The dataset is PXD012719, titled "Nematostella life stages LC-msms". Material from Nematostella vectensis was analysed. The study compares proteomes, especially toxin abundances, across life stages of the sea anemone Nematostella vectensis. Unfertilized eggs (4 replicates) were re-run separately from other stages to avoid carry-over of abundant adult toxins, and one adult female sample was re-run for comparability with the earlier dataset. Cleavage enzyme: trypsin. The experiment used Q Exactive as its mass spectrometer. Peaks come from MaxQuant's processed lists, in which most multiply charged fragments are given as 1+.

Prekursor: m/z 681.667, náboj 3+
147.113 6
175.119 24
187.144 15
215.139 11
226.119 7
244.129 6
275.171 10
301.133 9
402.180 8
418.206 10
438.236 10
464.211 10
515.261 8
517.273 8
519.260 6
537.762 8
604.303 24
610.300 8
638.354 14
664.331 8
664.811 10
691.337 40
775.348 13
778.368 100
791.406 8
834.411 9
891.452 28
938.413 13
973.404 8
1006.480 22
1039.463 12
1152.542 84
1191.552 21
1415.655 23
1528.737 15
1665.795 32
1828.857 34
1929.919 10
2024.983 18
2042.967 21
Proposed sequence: LTYHISHGQDLSSSVQDR
Confidence: 0.99
Molecular formula: C86H135N27O31
Calculated monoisotopic mass: 2041.9817 Da
Cleavages seen: 15 of 17
Protein match: Peptidase metallopeptidase domain-containing protein (NEMVEDRAFT_v1g15302, A7SCE7)
Residues: 73-90
Measured neutral mass: 2041.979 Da
Order not shown by the fragments: G8-Q9, Q16-D17
Fragment annotation:
* 778.368 = y7
* 1152.542 = b10
* 691.337 = y6
* 1828.857 = y16
* 1665.795 = y15
* 891.452 = y8
* 604.303 = y5
* 175.119 = y1
* 1415.655 = y13
* 1006.480 = y9
* 1191.552 = y11
* 187.144 = a2
* 1528.737 = y14
* 215.139 = b2
* 1929.919 = y17
* 418.206 = y3
* 664.811 = y12++
* 517.273 = y4
* 515.261 = b4
* 402.180 = int TYH
* 519.260 = b9++